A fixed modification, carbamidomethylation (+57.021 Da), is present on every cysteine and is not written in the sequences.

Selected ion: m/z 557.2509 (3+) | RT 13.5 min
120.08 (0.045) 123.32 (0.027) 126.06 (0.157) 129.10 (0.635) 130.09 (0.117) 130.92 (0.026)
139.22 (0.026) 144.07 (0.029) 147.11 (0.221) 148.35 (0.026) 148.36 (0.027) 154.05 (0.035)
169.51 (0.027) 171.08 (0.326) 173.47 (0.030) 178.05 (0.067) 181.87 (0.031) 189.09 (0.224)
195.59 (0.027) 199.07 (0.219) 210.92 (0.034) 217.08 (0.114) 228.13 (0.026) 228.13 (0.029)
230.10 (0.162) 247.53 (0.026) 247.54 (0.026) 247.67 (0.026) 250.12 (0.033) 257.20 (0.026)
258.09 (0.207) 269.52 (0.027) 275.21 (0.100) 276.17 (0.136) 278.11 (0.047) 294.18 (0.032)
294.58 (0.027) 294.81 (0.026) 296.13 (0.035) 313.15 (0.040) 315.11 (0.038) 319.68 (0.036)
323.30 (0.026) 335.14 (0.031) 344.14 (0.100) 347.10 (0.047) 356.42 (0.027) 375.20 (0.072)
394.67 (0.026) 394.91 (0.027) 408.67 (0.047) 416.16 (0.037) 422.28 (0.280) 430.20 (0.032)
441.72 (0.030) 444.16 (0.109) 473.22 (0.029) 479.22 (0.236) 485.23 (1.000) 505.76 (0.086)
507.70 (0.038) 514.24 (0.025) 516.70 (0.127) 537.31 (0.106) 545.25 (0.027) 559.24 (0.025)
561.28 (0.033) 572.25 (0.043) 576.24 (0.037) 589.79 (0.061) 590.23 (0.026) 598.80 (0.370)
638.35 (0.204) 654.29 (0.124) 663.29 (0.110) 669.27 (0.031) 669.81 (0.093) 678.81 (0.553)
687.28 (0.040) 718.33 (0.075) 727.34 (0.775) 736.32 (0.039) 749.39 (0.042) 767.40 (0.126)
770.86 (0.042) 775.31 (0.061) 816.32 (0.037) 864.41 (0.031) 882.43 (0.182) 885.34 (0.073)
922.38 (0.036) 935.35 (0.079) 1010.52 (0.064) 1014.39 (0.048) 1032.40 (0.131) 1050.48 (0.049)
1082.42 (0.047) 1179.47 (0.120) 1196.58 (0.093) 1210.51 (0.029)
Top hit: ESPCGEKDETDFKK (high)
Modified residues: only the fixed ones
Molecular formula: C69H108N18O28S
Calculated monoisotopic mass: 1668.7301 Da
Cleavages seen: 12 of 13
Order taken from the database: G5-E6
Annotation: 120.08 immonium F; 129.10 y1-18; 130.09 y1-17; 147.11 y1; 189.09 a2; 199.07 b2-18; 217.08 b2; 230.10 internal PC-28; 257.20 y2-18; 258.09 internal PC; 275.21 y2; 276.17 internal FK; 296.13 b3-18; 315.11 internal PCG; 319.68 y5^2+; 347.10 internal CGE; 375.20 y6-18^2+; 394.67 b7^2+; 422.28 y3; 430.20 internal GEKD; 441.72 y7^2+; 444.16 internal PCGE; 485.23 y12^3+; 505.76 y8^2+; 507.70 b9-18^2+; 514.24 y13^3+; 516.70 b9^2+; 537.31 y4; 561.28 y9-18^2+; 572.25 internal PCGEK; 589.79 y10-18^2+; 598.80 y10^2+; 638.35 y5; 669.81 y11-18^2+; 678.81 y11^2+; 687.28 internal PCGEKD; 718.33 y12-18^2+; 727.34 y12^2+; 749.39 y6-18; 767.40 y6; 770.86 y13^2+; 864.41 y7-18; 882.43 y7; 885.34 b8-18; 1010.52 y8; 1014.39 b9-18; 1032.40 b9; 1196.58 y10

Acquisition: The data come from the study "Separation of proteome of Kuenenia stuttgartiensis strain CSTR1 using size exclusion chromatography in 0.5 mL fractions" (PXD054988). Sample organism: Candidatus Kuenenia stuttgartensis. Conditions of this sample: run type: fraction series; strain: CSTR1; material: cell extract; extract: size exclusion fraction F17 (0.5 mL); fraction: F17. Digested with trypsin. MS instrument: Orbitrap Fusion | fragmentation: HCD.